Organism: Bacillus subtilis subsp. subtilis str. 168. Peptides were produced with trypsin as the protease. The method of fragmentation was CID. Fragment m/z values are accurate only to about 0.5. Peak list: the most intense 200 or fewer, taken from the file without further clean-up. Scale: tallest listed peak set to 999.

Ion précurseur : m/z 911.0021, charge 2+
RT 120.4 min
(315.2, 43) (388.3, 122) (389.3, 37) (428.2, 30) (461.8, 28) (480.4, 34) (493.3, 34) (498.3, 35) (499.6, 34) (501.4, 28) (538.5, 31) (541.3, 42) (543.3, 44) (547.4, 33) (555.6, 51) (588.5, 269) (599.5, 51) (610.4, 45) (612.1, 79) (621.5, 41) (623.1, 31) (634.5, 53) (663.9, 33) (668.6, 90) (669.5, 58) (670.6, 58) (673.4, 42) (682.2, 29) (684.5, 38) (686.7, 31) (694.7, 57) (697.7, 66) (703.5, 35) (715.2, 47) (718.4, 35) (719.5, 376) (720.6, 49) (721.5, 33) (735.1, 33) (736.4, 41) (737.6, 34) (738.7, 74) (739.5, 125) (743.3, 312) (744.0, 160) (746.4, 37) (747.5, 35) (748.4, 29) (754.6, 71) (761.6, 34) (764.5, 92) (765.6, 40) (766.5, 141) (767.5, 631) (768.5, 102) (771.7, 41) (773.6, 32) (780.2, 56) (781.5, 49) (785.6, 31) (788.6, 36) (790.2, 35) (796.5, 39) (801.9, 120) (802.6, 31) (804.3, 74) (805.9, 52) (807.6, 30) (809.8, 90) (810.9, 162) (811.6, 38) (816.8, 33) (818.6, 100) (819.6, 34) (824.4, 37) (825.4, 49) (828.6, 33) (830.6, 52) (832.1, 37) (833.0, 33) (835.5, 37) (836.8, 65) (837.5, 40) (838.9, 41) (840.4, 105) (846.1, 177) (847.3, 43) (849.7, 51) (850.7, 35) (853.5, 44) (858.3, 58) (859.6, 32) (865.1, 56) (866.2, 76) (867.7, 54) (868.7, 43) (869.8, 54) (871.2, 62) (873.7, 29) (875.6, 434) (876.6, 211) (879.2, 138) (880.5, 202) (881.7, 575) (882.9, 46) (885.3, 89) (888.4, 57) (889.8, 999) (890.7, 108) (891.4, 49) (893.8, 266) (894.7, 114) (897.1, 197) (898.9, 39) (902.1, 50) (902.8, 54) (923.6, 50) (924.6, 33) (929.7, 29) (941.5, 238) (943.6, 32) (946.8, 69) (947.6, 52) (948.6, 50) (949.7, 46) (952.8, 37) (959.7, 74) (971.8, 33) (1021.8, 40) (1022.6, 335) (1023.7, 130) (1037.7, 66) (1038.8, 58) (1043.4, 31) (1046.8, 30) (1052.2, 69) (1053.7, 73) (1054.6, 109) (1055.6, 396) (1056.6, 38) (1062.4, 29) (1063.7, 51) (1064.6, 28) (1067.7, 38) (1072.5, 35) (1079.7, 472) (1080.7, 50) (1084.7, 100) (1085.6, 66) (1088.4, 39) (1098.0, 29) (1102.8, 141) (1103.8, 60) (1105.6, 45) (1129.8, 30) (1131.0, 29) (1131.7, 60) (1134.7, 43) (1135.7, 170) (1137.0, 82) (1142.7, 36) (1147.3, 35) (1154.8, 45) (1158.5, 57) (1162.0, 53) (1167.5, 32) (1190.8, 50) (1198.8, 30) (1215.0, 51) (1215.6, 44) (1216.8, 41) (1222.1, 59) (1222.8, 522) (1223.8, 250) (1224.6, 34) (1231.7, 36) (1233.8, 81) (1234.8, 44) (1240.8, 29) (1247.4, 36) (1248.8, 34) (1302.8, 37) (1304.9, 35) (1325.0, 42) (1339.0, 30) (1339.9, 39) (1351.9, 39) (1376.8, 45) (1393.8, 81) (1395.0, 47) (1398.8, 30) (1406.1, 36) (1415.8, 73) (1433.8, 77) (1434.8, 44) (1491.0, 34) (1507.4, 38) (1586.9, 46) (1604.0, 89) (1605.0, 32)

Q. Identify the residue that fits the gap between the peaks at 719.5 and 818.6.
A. Subtraction gives 99.1, which matches the residue mass of valine (V) (99.1).

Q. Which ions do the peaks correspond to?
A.
* 388.3 = y4
* 501.4 = y5
* 588.5 = y6
* 719.5 = y7
* 818.6 = y8
* 875.6 = y9
* 1022.6 = y10
* 1135.7 = y11
* 1222.8 = y12
* 1393.8 = y13
* 315.2 = b3
* 599.5 = b5
* 1102.8 = b10
* 1233.8 = b11
* 1433.8 = b13
* 1604.0 = b15
* 1376.8 = y13-17
* 668.6 = b6-18
* 781.5 = b7-18
* 1084.7 = b10-18
* 1302.8 = b12-18
* 1586.9 = b15-17
* 389.3 = y4 M+1
* 720.6 = y7 M+1
* 819.6 = y8 M+1
* 876.6 = y9 M+1
* 1023.7 = y10 M+1
* 1103.8 = b10 M+1
* 1223.8 = y12 M+1
* 1234.8 = b11 M+1
* 1395.0 = y13 M+1
* 1434.8 = b13 M+1
* 1605.0 = b15 M+1

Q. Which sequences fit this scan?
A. TVNLK(carb)SIM(ox)GVMSLGIAK (strong)

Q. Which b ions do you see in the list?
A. b3, b5, b10, b11, b13 and b15.

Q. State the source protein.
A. Phosphocarrier protein HPr (ptsH, P08877), residues 41 to 57.

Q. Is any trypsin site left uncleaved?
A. No missed cleavages.